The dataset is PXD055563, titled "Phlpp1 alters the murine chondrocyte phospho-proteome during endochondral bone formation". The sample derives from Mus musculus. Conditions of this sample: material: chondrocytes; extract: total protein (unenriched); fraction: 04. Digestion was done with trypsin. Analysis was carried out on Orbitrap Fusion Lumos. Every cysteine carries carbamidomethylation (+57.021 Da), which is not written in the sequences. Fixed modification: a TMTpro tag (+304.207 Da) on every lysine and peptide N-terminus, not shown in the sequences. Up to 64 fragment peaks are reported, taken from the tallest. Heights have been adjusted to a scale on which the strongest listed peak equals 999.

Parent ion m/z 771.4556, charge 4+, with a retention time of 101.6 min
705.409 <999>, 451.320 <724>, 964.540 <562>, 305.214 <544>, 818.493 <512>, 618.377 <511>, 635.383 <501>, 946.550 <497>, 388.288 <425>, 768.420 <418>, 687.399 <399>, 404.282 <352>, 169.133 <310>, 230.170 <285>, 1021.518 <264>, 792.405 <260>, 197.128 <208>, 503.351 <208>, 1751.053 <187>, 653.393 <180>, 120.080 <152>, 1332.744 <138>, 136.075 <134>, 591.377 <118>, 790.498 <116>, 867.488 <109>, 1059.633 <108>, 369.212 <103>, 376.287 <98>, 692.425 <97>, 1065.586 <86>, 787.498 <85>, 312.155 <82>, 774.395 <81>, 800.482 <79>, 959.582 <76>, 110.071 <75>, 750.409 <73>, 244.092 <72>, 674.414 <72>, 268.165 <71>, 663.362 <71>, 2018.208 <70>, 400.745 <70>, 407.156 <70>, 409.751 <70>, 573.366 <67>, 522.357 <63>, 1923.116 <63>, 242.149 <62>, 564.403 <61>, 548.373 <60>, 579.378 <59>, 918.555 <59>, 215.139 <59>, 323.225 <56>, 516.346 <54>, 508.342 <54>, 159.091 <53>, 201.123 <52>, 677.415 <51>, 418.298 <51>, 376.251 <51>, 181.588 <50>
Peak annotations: imm. W (159.091), internal-PV-CO (169.133), internal-PV (197.128), internal-SL (201.123), internal-LT (215.139), internal-LQ (242.149), internal-PVA (268.165), intact tag (305.214), internal-PVD (312.155), internal-PVAT (369.212), a1 (376.287), b1 (404.282), y1 (451.320), b2 (503.351), internal-GTK-H2O (573.366), internal-GTK (591.377), b3 (618.377), y2-H2O (635.383), y2 (653.393), a4 (677.415), b4-H2O (687.399), internal-TGTK (692.425), b4 (705.409), y3-H2O (750.409), y3 (768.420), a5 (790.498), b5-H2O (800.482), b5 (818.493), y4 (867.488), a6 (918.555), b6 (946.550), y5 (964.540), b7 (1059.633), y6 (1065.586), y9 (1332.744), b11 (1751.053), y12 (1923.116), b14 (2018.208)
Ranking:
  VVDSLQLTGTKPVATPVDW(ox)K (fairly confident, 90%)
Precursor mass error: +1.2 ppm; Bonds covered: 15 of 19; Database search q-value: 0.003; Precursor neutral mass: 3081.793 Da